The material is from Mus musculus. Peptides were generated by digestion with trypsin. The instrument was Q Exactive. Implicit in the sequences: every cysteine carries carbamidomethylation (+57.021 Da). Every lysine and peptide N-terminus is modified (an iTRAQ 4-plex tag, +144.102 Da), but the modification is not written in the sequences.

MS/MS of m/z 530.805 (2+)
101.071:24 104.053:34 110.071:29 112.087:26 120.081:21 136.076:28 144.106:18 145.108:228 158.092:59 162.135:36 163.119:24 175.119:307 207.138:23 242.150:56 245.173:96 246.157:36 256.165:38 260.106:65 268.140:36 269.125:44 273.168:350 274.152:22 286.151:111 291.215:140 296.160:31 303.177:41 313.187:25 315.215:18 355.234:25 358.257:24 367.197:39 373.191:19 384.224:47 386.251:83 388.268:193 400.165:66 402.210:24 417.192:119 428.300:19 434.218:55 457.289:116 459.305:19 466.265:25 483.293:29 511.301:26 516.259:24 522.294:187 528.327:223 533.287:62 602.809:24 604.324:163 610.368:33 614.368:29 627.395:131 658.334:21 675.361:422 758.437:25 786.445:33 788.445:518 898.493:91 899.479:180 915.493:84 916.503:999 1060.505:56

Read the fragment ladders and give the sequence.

With a charge of 2+, the precursor at m/z 530.805 amounts to 1059.595 Da as a neutral molecule.

y ladder as read from the C-terminus, with water plus a proton (19.018) as the base:
y1 175.119: +156.101 = R
y2 303.177: +128.058 = Q
y3 434.218: +131.041 = M
y4 533.287: +99.069 = V
y5 604.324: +71.037 = A
y6 675.361: +71.037 = A
y7 788.445: +113.084 = L/I
Difference between MH+ and the last y ion: 272.16 = Q with the terminal +144.10

Beginning at a proton (1.007), read the b ions from the N-terminus:
b1 273.168: +272.161 = Q with the terminal +144.10
b2 386.251: +113.083 = L/I
b3 457.289: +71.038 = A
b4 528.327: +71.038 = A
b5 627.395: +99.068 = V
b6 758.437: +131.042 = M
From the final b ion to the full peptide (MH+, water subtracted): 284.16 = a mass that would fit Q + R

QIAAVMQR, calculated mass 1059.598 Da, is the peptide that was matched. These steps cannot tell L from I.

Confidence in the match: near certain, 99%
Annotation:
175.119 y1
303.177 y2
434.218 y3
533.287 y4
604.324 y5
675.361 y6
788.445 y7
273.168 b1
386.251 b2
457.289 b3
528.327 b4
627.395 b5
758.437 b6
158.092 y1-NH3
286.151 y2-NH3
417.192 y3-NH3
516.259 y4-NH3
658.334 y6-NH3
511.301 b4-NH3
610.368 b5-NH3
245.173 a1
358.257 a2
522.294 parent-NH3^2
242.150 internal-AAV
256.165 internal-IAA
260.106 internal-MQ
355.234 internal-IAAV
373.191 internal-AAVM
101.071 imm(Q)
104.053 imm(M)
112.087 imm(R-NH3)
145.108 cleaved tag